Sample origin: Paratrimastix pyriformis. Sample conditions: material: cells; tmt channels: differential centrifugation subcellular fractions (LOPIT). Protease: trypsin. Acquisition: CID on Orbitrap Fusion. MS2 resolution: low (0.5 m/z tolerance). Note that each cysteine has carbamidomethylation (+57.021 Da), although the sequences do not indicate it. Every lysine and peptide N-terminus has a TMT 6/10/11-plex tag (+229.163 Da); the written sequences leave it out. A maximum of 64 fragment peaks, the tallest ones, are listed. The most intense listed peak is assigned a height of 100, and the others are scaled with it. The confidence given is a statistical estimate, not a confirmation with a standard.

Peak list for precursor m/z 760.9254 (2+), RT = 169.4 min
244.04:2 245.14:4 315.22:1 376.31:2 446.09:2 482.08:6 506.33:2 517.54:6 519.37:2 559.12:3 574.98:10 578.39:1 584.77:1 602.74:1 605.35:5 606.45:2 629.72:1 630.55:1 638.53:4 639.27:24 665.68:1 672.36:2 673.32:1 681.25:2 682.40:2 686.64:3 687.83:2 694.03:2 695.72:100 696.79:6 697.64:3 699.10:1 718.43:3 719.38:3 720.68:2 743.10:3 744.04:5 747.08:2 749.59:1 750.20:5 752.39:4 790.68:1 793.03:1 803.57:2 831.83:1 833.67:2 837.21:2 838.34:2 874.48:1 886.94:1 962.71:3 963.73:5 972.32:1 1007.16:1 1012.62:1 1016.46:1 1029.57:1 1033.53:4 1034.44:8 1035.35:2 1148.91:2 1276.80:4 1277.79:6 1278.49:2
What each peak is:
ion	m/z
y2 +LL	245.14
y5 +ADQ	559.12
b2 +YL	506.33
b3 +V	605.35
b4 +L	718.43
b7 +DEA	1033.53
b9 +DQ	1276.80
b3 M+1	606.45
Putative peptide: YLVLDEADQLL
P(correct): 90%
PTMs: only the fixed ones | Formula: C67[13C]4H114N13[15N]O22 | Monoisotopic mass: 1519.8337 Da | Mass error: +1.7 ppm | Share of listed intensity explained: 9% | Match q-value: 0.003 | Taxon: Paratrimastix pyriformis | Specificity: one end was not made by the enzyme